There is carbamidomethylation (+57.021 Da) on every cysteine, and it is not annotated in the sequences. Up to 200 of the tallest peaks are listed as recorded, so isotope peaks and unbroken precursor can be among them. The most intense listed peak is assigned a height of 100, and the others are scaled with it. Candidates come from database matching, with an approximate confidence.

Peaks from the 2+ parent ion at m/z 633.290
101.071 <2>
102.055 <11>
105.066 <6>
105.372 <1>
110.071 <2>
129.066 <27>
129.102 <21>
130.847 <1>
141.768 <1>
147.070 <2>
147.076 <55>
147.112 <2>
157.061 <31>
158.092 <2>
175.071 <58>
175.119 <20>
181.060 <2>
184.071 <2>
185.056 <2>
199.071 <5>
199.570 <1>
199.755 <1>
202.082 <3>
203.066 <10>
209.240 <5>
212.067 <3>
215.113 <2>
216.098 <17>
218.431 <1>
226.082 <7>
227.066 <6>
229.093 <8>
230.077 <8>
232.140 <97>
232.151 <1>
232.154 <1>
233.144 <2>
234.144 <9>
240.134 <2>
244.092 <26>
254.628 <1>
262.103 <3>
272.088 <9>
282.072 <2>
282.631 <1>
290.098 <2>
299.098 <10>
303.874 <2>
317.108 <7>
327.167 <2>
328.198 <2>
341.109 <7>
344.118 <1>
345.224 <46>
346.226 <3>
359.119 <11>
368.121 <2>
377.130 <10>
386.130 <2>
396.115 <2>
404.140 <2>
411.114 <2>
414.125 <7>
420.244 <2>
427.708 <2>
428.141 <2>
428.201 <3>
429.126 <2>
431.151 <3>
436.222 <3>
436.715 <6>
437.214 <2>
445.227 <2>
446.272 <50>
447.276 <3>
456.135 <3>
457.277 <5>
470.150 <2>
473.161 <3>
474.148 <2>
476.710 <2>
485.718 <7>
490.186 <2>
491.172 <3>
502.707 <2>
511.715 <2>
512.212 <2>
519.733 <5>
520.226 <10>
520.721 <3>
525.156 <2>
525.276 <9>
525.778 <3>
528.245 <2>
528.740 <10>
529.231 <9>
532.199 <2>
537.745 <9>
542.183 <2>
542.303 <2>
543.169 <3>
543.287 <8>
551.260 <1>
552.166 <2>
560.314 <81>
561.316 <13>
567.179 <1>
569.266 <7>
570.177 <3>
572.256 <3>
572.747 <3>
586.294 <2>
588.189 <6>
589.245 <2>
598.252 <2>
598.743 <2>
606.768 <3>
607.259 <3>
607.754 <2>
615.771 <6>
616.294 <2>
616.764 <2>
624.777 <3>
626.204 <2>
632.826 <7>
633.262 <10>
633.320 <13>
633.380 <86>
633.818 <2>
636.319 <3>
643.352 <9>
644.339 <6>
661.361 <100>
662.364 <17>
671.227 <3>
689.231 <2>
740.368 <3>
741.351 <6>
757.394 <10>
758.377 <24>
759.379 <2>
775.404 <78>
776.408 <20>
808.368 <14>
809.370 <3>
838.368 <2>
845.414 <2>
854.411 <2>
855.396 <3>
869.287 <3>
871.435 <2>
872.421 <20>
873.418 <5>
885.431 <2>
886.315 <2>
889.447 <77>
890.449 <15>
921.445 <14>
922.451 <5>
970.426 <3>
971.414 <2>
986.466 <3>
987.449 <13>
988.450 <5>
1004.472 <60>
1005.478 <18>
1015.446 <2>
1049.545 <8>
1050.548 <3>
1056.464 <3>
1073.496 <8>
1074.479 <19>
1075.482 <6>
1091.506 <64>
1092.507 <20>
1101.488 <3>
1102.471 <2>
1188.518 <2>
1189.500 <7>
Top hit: SSSDNNTNTLGR - 0.99
Modifications: none
Elemental formula: C47H80N18O23
Backbone bonds with an ion: 10 of 11
Taxon: Homo sapiens
Neutral mass: 1264.565 Da
Residues the ladder does not order: none
Peaks accounted for: 661.361 (y6); 232.140 (y2); 560.314 (y5); 775.404 (y7); 889.447 (y8); 1091.506 (y10); 1004.472 (y9); 175.071 (b2); 147.076 (a2); 446.272 (y4); 345.224 (y3); 157.061 (b2-H2O); 244.092 (b3-H2O); 758.377 (y7-NH3); 776.408 (y7 M+1); 1092.507 (y10 M+1); 175.119 (y1); 872.421 (y8-NH3); 1074.479 (y10-NH3); 1005.478 (y9 M+1); 216.098 (int NT); 662.364 (y6 M+1); 890.449 (y8 M+1); 987.449 (y9-NH3); 561.316 (y5 M+1); 359.119 (b4-H2O); 299.098 (int SDN-H2O); 377.130 (b4); 757.394 (y7-H2O); 203.066 (int SD); 272.088 (int SSD-H2O); 537.745 (y10-NH3^2+); 643.352 (y6-H2O); 229.093 (int NN); 230.077 (int DN); 1073.496 (y10-H2O); 543.287 (y5-NH3); 317.108 (int SDN); 644.339 (y6-NH3); 436.715 (y8-NH3^2+); 588.189 (b6-NH3); 1075.482 (y10-NH3 M+1); 873.418 (y8-NH3 M+1); 988.450 (y9-NH3 M+1); 986.466 (y9-H2O); 447.276 (y4 M+1); 491.172 (b5); 202.082 (int DN-CO); 624.777 (precursor-NH3^2+); 473.161 (b5-H2O); 431.151 (int SDNN); 262.103 (b3); 346.226 (y3 M+1); 436.222 (y8-H2O^2+); 185.056 (int SD-H2O); 445.227 (y8^2+); 233.144 (y2 M+1); 871.435 (y8-H2O); 542.303 (y5-H2O); 689.231 (b7-NH3); 328.198 (y3-NH3); 158.092 (y1-NH3); 759.379 (y7-NH3 M+1); 474.148 (b5-NH3); 290.098 (int SSD); 437.214 (y8-NH3^2+ M+1); 215.113 (y2-NH3); 404.140 (int SSDN); 344.118 (int DNN)

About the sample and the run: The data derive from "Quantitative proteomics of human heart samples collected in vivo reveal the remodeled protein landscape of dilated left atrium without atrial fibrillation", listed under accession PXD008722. Sample origin: Homo sapiens. Sample details: material: right atrium biopsy; clinical group: mitral valve regurgitation; fraction: 6. Digestion of the proteins employed trypsin. Mass spectrometer: Q Exactive. Fragmentation method: HCD.